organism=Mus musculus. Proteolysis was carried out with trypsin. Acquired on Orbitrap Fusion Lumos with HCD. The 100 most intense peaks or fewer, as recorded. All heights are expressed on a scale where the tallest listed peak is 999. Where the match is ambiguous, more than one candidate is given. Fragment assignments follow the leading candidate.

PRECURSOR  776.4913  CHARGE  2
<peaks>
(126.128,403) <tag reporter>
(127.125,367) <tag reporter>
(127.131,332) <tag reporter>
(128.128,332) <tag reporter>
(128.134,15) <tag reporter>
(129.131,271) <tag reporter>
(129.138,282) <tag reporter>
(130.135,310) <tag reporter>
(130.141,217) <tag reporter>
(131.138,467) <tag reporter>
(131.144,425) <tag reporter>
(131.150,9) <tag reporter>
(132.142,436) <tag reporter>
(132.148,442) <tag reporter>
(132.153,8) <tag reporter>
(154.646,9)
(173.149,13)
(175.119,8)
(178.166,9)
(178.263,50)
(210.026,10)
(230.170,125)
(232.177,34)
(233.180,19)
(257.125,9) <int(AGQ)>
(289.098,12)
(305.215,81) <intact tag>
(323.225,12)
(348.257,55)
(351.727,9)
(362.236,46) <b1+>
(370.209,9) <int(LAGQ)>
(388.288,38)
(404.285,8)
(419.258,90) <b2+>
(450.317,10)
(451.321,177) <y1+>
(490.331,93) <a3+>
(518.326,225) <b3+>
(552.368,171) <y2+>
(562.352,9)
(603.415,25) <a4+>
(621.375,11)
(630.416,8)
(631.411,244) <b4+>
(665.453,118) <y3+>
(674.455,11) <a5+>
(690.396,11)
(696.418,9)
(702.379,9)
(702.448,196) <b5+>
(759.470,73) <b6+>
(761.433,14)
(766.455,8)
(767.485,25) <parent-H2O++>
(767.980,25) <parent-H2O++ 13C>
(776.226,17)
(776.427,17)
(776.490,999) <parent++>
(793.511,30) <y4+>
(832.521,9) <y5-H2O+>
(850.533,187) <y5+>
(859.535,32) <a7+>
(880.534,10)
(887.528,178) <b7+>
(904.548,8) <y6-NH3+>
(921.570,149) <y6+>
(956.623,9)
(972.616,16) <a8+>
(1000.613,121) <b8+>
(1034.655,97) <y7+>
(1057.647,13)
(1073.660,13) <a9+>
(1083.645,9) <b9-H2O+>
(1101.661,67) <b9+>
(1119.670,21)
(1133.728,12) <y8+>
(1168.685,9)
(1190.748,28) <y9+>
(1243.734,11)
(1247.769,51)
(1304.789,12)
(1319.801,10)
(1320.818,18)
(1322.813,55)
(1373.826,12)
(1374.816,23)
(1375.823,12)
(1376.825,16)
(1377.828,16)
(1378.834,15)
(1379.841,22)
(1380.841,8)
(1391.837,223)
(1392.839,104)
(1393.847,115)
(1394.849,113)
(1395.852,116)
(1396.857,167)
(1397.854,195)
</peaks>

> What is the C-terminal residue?
K (lysine).

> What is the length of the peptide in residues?
A total of 10 residues.

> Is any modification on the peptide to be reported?
Reportable modification: yes; a TMTpro tag on the N-terminus and a TMTpro tag on K10.

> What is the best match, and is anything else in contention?
(+304.21)-GGVLAGQLTK(+304.21)
Match probability: 0.99

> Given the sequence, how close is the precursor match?
The theoretical m/z is 776.4893, which gives an error of +2.5 ppm.